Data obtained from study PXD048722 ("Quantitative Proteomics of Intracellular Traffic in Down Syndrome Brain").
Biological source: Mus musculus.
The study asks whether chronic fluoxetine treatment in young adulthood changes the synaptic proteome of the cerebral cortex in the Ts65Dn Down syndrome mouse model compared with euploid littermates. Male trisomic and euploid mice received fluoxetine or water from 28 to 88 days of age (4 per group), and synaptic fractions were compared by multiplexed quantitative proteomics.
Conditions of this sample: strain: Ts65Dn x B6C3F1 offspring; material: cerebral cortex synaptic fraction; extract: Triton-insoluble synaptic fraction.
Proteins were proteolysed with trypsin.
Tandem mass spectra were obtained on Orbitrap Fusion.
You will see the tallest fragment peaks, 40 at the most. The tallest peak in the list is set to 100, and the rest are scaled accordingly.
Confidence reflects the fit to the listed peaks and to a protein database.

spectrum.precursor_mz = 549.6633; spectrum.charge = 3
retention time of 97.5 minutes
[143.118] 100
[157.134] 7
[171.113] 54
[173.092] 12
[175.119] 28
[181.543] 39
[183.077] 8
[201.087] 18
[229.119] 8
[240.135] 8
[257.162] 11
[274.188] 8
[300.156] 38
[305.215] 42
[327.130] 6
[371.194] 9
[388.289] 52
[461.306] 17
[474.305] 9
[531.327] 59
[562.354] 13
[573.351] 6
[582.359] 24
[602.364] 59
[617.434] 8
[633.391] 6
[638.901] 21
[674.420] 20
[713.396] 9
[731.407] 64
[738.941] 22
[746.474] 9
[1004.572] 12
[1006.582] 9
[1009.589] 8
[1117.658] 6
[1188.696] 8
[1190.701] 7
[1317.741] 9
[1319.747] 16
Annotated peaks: y1 +R 175.119, y2 +V 274.188, y4 +SI 474.305, y5 +G 531.327, y6 +A 602.364, y7 +E 731.407, y8^2+ +K(+304.21) 582.359, y9^2+ +L 638.901, y10^2+ +A 674.420, y11^2+ +E 738.941, b2 +AV 171.113, b3 +E 300.156, b4 +A 371.194, y2-NH3 257.162, y7-H2O 713.396, y8-H2O^2+ 573.351, a2 143.118, internal-EA-CO 173.092, internal-EA-H2O 183.077, internal-EA 201.087, internal-VE 229.119, internal-K(+304.21)E 562.354, internal-ALK(+304.21) 617.434, internal-K(+304.21)EA 633.391, internal-EALK(+304.21) 746.474, tag ion 305.215
Suggested sequence: AVEALK(+304.21)EAGSIVR
Assignment confidence: confident
Next best: nothing close
Cleavages seen: 10 of 12; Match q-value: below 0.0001